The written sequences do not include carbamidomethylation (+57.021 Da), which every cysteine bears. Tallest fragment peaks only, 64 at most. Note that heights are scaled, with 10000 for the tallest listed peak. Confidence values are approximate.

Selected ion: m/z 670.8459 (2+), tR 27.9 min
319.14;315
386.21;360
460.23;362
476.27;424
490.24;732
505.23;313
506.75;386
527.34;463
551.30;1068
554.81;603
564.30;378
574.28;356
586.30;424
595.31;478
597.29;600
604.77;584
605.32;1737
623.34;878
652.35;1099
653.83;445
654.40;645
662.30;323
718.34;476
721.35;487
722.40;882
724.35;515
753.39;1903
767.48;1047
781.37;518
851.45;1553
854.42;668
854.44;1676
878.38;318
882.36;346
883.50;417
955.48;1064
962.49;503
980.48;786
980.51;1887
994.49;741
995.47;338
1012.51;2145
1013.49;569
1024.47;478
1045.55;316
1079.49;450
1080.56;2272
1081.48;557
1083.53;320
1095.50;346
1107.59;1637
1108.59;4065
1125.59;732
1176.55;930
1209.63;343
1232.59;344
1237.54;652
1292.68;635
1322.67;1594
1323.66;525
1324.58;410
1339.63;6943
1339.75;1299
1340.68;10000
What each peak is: 551.30 y5; 652.35 y6; 753.39 y7; 854.44 y8; 955.48 y9; 1012.51 y10; 506.75 y10^2; 1125.59 y11; 994.49 y10-H2O; 995.47 y10-NH3; 1107.59 y11-H2O; 1340.68 parent
Candidate sequences: {"TNLGTTTTGATFR": "99%"}
Formula: C56H93N17O21
Mass error: +3.0 ppm
Matched intensity: 34%
Backbone bonds with an ion: 7 of 12
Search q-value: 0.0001
Taxon: Chryseobacterium nematophagum
Probably mixed in: NFGENGEATFEK, charge 2, m/z 671.80; its peaks: 595.31 y5; 724.35 y6; 781.37 y7; 1024.47 y9; 1081.48 y10

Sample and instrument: The sample analysed here came from Chryseobacterium nematophagum. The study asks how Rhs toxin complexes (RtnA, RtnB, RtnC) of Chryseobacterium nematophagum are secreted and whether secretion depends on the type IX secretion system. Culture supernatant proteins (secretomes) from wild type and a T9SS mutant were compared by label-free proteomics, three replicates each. Experimental condition: material: culture supernatant (secreted proteins); time: overnight culture; extract: TCA precipitation. Peptides were generated by digestion with trypsin. The data come from timsTOF HT.